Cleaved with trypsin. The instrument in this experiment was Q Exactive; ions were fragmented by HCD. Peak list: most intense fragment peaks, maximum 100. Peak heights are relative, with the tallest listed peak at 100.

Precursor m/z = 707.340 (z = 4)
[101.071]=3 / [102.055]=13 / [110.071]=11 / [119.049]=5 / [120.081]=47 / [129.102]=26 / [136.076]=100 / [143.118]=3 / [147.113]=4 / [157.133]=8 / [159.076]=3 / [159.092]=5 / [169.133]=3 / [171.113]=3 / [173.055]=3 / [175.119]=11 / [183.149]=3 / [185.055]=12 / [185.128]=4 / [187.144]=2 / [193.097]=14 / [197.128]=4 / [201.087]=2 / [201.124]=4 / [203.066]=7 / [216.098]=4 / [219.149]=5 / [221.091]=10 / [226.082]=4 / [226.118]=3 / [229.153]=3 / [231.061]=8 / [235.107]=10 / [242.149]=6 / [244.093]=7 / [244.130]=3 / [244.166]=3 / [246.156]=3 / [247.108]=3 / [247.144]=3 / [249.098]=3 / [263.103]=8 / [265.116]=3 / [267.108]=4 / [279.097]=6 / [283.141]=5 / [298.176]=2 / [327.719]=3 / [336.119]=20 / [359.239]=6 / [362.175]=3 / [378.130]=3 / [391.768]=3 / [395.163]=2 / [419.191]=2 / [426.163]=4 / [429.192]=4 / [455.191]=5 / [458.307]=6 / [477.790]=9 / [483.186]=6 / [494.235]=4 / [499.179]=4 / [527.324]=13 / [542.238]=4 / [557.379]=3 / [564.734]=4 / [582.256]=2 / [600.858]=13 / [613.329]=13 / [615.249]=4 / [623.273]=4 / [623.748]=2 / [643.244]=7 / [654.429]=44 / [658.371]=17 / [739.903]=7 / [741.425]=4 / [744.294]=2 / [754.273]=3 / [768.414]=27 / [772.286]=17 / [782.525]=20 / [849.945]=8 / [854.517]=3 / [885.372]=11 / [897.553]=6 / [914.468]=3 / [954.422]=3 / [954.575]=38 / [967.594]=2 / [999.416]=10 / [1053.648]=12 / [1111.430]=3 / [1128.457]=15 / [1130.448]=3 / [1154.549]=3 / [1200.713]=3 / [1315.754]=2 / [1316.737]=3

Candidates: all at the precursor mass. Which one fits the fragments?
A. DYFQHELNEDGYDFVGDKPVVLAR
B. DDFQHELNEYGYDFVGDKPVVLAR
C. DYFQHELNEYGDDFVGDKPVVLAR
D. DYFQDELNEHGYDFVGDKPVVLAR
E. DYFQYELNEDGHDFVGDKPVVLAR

(B)
The counts of b and y ions that match are 22 for A, 29 for B, 20 for C, 22 for D and 20 for E.

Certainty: confident, 99%
Labelled peaks:
136.076  imm Y
120.081  imm F
654.429  y6
954.575  y9
768.414  y14^2
336.119  internal GYD
782.525  y7
772.286  b6
658.371  y12^2
1128.457  b9
193.097  internal YG-CO
102.055  imm E
600.858  y11^2
527.324  y10^2
1053.648  y10
885.372  b7
175.119  y1
110.071  imm H
221.091  internal YG
235.107  internal DF-CO
999.416  b8
477.790  y9^2
231.061  b2
157.133  internal LA-CO
263.103  internal DF
849.945  y15^2
643.244  b5
244.093  internal NE
739.903  y13^2
203.066  a2
458.307  y4
483.186  internal GYDF
359.239  y3
279.097  internal YD
897.553  y8
219.149  internal FV-CO
426.163  internal YDF
267.108  internal HE
197.128  internal PV
499.179  internal YGYD
542.238  internal FQHE
226.082  internal NE-H2O
216.098  internal NE-CO
494.235  internal HELN
564.734  b9^2
615.249  a5
185.128  internal LA
249.098  internal HE-H2O
246.156  y2
101.071  imm Q
169.133  internal PV-CO
1200.713  y11
247.144  internal FV
173.055  internal GD
391.768  y7^2
327.719  y6^2
1111.430  b9-NH3
754.273  b6-H2O
244.130  internal DK
914.468  y16^2
557.379  y5
378.130  b3
419.191  internal DFVG
744.294  a6